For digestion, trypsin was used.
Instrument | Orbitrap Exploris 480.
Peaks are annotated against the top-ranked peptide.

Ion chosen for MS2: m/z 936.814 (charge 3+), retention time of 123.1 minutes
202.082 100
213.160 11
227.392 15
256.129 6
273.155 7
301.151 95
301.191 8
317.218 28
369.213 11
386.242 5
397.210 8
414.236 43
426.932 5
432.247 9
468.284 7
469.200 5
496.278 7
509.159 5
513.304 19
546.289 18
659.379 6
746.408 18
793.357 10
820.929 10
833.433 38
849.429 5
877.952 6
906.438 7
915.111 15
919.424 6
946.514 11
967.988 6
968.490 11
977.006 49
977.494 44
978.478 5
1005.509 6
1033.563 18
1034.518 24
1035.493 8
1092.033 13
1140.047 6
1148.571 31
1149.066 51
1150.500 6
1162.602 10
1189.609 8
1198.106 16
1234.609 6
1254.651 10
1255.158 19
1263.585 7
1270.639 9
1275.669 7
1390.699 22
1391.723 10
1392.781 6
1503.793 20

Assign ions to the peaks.
y3 +GLK	317.22
y4 +D	432.25
y5 +N	546.29
y6 +L	659.38
y7 +S	746.41
y8 +S	833.43
y9 +I	946.51
y10 +S	1033.56
y11 +E	1162.60
y12 +L	1275.67
y13 +D	1390.70
y14 +L	1503.79
y15++ +H	820.93
y16++ +N	877.95
y18++ +PT	977.01
y19++ +D	1034.52
y20++ +D	1092.03
y21++ +L	1148.57
y22++ +V	1198.11
y23++ +L	1254.65
b2 +SN	202.08
b3 +V	301.15
b4 +L	414.24
b5 +V	513.30
y18-H2O++	967.99
y18-NH3++	968.49
y21-NH3++	1140.05
y22-NH3++	1189.61
b4-NH3	397.21
b5-NH3	496.28
a3	273.16
a4	386.24
int(VL)	213.16
y21++ iso1	1149.07
y23++ iso1	1255.16

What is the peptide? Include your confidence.
SNVLVLDDPTNHLDLESISSLNDGLK
ID confidence: 99%

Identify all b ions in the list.
b2, b3, b4 and b5.

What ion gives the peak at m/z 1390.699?
Ion: y13. m/z: 1390.699. Corresponds to the last 13 residues (DLESISSLNDGLK), charge 1+.

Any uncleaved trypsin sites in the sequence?
There are none.